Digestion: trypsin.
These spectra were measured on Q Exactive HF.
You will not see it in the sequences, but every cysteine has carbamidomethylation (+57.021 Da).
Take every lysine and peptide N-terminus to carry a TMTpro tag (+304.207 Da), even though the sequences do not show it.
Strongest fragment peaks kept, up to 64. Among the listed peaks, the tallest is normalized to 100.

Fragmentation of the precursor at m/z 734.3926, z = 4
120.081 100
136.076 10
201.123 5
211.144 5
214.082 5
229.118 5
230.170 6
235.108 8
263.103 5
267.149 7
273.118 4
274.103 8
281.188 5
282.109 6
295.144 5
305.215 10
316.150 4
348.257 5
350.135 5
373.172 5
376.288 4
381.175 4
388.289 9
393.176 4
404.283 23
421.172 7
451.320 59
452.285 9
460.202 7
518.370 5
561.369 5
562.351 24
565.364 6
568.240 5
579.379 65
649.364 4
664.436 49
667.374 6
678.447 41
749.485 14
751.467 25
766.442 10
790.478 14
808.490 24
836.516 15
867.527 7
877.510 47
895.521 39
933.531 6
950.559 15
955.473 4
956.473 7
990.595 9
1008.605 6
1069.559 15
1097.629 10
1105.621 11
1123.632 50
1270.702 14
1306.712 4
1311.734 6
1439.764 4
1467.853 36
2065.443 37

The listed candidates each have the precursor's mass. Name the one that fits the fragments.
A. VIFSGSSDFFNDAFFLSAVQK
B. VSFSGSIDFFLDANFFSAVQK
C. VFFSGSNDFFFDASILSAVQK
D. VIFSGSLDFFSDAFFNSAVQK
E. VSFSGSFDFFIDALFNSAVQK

(D)
Matching the b and y ions to the spectrum gives 10 for A, 6 for B, 6 for C, 15 for D and 8 for E.

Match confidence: almost certain, 99%
Labelled peaks: {"120.081": "immonium F", "201.123": "int(SL)", "229.118": "int(LD)", "235.108": "int(FS)", "263.103": "int(DF)", "267.149": "int(FF-CO)", "273.118": "int(NSA)", "274.103": "int(SDA)", "295.144": "int(FF)", "305.215": "whole tag", "316.150": "int(SLD)", "350.135": "int(FSD)", "373.172": "int(GSLD)", "376.288": "a1", "404.283": "b1", "421.172": "int(FSDA)", "451.320": "y1", "561.369": "y2-H2O", "562.351": "y2-NH3", "579.379": "y2", "649.364": "y9-H2O(2+)", "664.436": "b3", "678.447": "y3", "749.485": "y4", "751.467": "b4", "790.478": "b5-H2O", "808.490": "b5", "836.516": "y5", "867.527": "a6", "877.510": "b6-H2O", "895.521": "b6", "933.531": "y6-NH3", "950.559": "y6", "955.473": "y14-NH3(2+)", "990.595": "b7-H2O", "1008.605": "b7", "1097.629": "y7", "1105.621": "b8-H2O", "1123.632": "b8", "1270.702": "b9"}